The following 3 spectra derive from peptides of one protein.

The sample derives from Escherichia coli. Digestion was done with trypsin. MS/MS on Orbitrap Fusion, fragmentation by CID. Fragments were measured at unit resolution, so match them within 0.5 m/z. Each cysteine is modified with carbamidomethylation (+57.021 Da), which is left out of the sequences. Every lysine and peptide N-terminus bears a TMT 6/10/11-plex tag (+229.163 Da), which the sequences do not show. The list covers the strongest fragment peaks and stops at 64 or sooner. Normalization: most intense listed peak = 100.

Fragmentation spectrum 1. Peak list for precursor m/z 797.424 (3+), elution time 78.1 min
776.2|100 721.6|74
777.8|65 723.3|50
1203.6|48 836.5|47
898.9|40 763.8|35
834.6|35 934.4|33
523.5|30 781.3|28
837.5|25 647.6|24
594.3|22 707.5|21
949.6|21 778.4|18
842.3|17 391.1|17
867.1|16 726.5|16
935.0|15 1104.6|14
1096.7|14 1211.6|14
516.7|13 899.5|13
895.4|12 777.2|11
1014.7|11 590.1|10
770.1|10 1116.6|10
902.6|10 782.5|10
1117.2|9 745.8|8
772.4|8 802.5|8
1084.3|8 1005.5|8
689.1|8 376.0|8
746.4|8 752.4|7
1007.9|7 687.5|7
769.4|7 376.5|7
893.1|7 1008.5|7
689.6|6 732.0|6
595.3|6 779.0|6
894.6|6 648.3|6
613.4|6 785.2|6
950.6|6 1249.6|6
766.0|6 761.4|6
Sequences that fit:
#1 ATYTQTHM[+15.9949]DFIIEAFK, high
Fragment assignments:
776.2|100[?] 721.6|74[b10(2+)]
777.8|65[b11(2+)] 723.3|50[y4]
1203.6|48[?] 836.5|47[y5]
898.9|40[b13(2+)] 763.8|35[?]
834.6|35[b12(2+)] 934.4|33[b14(2+)]
523.5|30[y2] 781.3|28[?]
837.5|25[y5 isotope] 647.6|24[b9(2+)]
594.3|22[y3] 707.5|21[?]
949.6|21[y6] 778.4|18[?]
842.3|17[?] 391.1|17[?]
867.1|16[?] 726.5|16[?]
935.0|15[?] 1104.6|14[?]
1096.7|14[y7] 1211.6|14[y8]
516.7|13[b7(2+)] 899.5|13[?]
895.4|12[b6] 777.2|11[?]
1014.7|11[?] 590.1|10[b8(2+)]
770.1|10[?] 1116.6|10[?]
902.6|10[?] 782.5|10[?]
1117.2|9[?] 745.8|8[?]
772.4|8[?] 802.5|8[?]
1084.3|8[?] 1005.5|8[?]
689.1|8[?] 376.0|8[?]
746.4|8[?] 752.4|7[?]
1007.9|7[b15(2+)] 687.5|7[?]
769.4|7[?] 376.5|7[?]
893.1|7[?] 1008.5|7[?]
689.6|6[?] 732.0|6[?]
595.3|6[y3 isotope] 779.0|6[?]
894.6|6[?] 648.3|6[?]
613.4|6[?] 785.2|6[?]
950.6|6[y6 isotope] 1249.6|6[?]
766.0|6[?] 761.4|6[?]

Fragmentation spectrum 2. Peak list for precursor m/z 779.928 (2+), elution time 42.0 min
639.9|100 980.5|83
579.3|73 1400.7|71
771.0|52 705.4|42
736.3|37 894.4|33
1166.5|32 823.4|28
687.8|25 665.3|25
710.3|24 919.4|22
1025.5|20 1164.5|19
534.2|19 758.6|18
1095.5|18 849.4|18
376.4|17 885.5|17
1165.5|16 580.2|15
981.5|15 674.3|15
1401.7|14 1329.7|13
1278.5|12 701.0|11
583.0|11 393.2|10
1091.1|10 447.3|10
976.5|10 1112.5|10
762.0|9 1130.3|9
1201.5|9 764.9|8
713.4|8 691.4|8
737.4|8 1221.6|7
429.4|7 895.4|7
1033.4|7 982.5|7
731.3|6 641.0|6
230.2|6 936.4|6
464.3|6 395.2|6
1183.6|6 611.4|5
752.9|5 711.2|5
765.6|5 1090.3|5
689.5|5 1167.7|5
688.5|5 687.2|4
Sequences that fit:
#1 YADMLAMSAK, high
Fragment assignments:
639.9|100[?] 980.5|83[y7]
579.3|73[b3] 1400.7|71[?]
771.0|52[parent-18(2+)] 705.4|42[?]
736.3|37[y5] 894.4|33[b6]
1166.5|32[y9] 823.4|28[b5]
687.8|25[?] 665.3|25[y4]
710.3|24[b4] 919.4|22[?]
1025.5|20[b7] 1164.5|19[?]
534.2|19[y3] 758.6|18[?]
1095.5|18[y8] 849.4|18[y6]
376.4|17[y1] 885.5|17[?]
1165.5|16[?] 580.2|15[b3 isotope]
981.5|15[y7 isotope] 674.3|15[?]
1401.7|14[?] 1329.7|13[?]
1278.5|12[?] 701.0|11[?]
583.0|11[?] 393.2|10[b1]
1091.1|10[?] 447.3|10[y2]
976.5|10[?] 1112.5|10[b8]
762.0|9[?] 1130.3|9[?]
1201.5|9[?] 764.9|8[?]
713.4|8[?] 691.4|8[?]
737.4|8[y5 isotope] 1221.6|7[?]
429.4|7[y2-18] 895.4|7[b6 isotope]
1033.4|7[?] 982.5|7[?]
731.3|6[?] 641.0|6[?]
230.2|6[?] 936.4|6[?]
464.3|6[b2] 395.2|6[?]
1183.6|6[b9] 611.4|5[?]
752.9|5[?] 711.2|5[b4 isotope]
765.6|5[?] 1090.3|5[?]
689.5|5[?] 1167.7|5[y9 isotope]
688.5|5[?] 687.2|4[?]

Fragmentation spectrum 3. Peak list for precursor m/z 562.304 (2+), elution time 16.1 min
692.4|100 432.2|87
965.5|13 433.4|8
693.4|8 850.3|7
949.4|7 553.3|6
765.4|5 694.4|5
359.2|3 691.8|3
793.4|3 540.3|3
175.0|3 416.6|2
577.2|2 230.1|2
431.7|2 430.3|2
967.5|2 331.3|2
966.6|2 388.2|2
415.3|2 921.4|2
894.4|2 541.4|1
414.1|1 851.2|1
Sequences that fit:
#1 EAFDTGVR, high
Fragment assignments:
692.4|100[b4] 432.2|87[y4]
965.5|13[?] 433.4|8[?]
693.4|8[b4 isotope] 850.3|7[b6]
949.4|7[b7] 553.3|6[parent-18(2+)]
765.4|5[?] 694.4|5[?]
359.2|3[b1] 691.8|3[?]
793.4|3[b5] 540.3|3[?]
175.0|3[y1] 416.6|2[?]
577.2|2[b3] 230.1|2[?]
431.7|2[?] 430.3|2[b2]
967.5|2[?] 331.3|2[?]
966.6|2[?] 388.2|2[?]
415.3|2[?] 921.4|2[?]
894.4|2[?] 541.4|1[?]
414.1|1[?] 851.2|1[b6 isotope]

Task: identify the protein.
Tryptophanase (tnaA, Q8XB34).

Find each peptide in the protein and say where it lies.
EAFDTGVR (157-164), YADMLAMSAK (260-269), ATYTQTHMDFIIEAFK (425-440).

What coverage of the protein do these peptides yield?
Coverage 7% (34/471 residues).